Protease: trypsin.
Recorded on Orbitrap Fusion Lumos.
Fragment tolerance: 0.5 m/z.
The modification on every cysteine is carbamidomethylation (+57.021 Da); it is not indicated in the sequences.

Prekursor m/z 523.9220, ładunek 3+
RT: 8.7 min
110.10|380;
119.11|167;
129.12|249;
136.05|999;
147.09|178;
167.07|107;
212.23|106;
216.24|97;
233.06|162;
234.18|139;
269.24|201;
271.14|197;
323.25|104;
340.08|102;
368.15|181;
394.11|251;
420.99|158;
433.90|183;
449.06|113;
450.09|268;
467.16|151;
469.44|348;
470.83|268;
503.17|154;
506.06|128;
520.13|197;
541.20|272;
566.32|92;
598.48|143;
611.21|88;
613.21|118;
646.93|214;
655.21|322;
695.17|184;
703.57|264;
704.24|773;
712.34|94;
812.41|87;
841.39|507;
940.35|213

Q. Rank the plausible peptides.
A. YPNGVVVHYFCSK
Assignment confidence: secure

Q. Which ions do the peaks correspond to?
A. 147.09 -> y1 | 394.11 -> y3 | 541.20 -> y4 | 271.14 -> y4 2+ | 704.24 -> y5 | 841.39 -> y6 | 940.35 -> y7 | 470.83 -> y7 2+ | 520.13 -> y8 2+ | 598.48 -> y10 2+ | 655.21 -> y11 2+ | 469.44 -> y12 3+ | 433.90 -> b8 2+ | 129.12 -> y1-H2O | 613.21 -> b6-NH3 | 233.06 -> a2 | 503.17 -> a5 | 712.34 -> b12 2+ or b7-NH3 | 110.10 -> imm. H | 136.05 -> imm. Y

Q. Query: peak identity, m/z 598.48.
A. The ion y10 2+ accounts for m/z 598.48: the last 10 residues (GVVVHYFCSK), charge 2+.